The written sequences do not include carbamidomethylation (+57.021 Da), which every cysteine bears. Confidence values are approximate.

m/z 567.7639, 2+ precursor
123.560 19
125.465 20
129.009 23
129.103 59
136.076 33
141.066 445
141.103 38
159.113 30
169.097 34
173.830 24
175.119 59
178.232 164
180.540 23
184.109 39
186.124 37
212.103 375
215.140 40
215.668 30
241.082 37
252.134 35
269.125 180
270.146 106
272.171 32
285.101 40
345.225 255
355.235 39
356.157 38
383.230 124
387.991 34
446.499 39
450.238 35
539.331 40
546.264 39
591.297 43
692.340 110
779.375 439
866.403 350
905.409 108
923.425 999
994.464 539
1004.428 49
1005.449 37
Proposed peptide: [+43.0058]-PAGSSTMDGLR
How sure: 0.75
Marked peaks: 175.119 (y1) | 345.225 (y3) | 591.297 (y5) | 692.340 (y6) | 779.375 (y7) | 866.403 (y8) | 923.425 (y9) | 994.464 (y10) | 141.066 (b1) | 212.103 (b2) | 269.125 (b3) | 356.157 (b4) | 905.409 (y9-H2O) | 184.109 (a2)

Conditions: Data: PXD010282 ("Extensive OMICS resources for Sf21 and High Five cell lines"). Organisms in this study: Spodoptera frugiperda and Trichoplusia ni. Conditions of this sample: strain: High Five; material: cells; extract: tryptic peptides, high pH reversed-phase prefractionated; method: MaxQuant Andromeda peak list, HCD FTMS. Cleaved with trypsin. Fragment peaks have been charge-reduced to 1+ wherever their charge could be determined.